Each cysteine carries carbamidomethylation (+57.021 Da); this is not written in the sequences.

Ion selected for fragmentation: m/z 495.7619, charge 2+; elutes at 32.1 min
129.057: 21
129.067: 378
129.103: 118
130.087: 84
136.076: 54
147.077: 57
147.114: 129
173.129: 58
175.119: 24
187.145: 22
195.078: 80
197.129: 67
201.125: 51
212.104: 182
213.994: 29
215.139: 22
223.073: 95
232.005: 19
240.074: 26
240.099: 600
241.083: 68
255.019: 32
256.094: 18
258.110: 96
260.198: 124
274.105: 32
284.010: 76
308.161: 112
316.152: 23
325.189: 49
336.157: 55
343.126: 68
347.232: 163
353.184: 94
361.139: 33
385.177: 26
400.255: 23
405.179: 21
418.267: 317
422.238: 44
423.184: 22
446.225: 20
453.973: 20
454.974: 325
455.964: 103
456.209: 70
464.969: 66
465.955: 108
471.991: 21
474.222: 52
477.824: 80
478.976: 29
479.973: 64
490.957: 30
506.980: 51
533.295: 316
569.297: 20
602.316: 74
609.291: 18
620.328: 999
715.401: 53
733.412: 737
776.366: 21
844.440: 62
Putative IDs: {"EQLSDASLK": "99%"}
Modified residues: none
Theoretical neutral mass: 989.5029 Da
Precursor mass error: +6.4 ppm
Backbone bonds with an ion: 7 of 8
Species: Homo sapiens
Measured neutral mass: 989.509 Da
Residues whose order the peaks leave open: E1-Q2
Fragment annotation: {"147.114": "y1", "260.198": "y2", "347.232": "y3", "418.267": "y4", "533.295": "y5", "620.328": "y6", "733.412": "y7", "258.110": "b2", "129.103": "y1-H2O", "130.087": "y1-NH3", "400.255": "y4-H2O", "201.125": "y4-NH3++", "602.316": "y6-H2O", "715.401": "y7-H2O", "844.440": "y8-NH3", "422.238": "y8-H2O++", "240.099": "b2-H2O", "241.083": "b2-NH3", "353.184": "b3-H2O", "256.094": "int SDA-H2O", "274.105": "int SDA", "316.152": "int LSD", "361.139": "int SDAS"}

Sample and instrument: Species: Homo sapiens. Protease for the digest: trypsin. These are HCD spectra.